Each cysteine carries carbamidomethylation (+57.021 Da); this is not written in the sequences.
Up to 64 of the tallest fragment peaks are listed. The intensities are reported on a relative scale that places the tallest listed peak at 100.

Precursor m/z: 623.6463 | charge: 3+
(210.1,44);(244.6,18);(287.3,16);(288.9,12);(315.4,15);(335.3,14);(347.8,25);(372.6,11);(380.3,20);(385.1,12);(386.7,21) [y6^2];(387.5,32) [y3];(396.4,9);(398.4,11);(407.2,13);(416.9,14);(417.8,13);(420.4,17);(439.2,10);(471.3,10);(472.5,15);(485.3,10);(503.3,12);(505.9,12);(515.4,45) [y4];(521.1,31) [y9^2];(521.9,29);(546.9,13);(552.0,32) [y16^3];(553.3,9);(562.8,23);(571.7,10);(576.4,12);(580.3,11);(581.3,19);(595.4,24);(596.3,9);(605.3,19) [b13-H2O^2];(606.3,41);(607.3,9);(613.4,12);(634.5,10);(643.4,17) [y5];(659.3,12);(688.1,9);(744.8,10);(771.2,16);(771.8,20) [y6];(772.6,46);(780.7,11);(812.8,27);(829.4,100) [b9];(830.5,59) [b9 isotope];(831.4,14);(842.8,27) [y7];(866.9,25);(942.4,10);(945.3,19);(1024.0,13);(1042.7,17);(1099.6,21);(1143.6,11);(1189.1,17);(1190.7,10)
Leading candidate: TDDRAGAAAPTAQQKPDR
Est. probability: 90%
Modifications: none | Calculated monoisotopic mass: 1867.9137 Da | Explained intensity: 32% | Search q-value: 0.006 | Source protein: Secreted protein (SLIV_36430, A0ABN4ELR6) | Position in protein: 233-250 | Species: Streptomyces lividans | Measured neutral mass: 1867.917 Da | Order not shown by the fragments: T1-D2, D3-A9, P10-T11, P16-R18

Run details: The origin of the sample is Streptomyces lividans TK24. Experimental condition: strain: TK24; material: culture supernatant (secretome); medium: minimal medium; time: late-log exponential phase; method: in-solution digestion. The digesting enzyme was trypsin. Precursors were fragmented using CID. Fragments were measured at unit resolution, so match them within 0.5 m/z.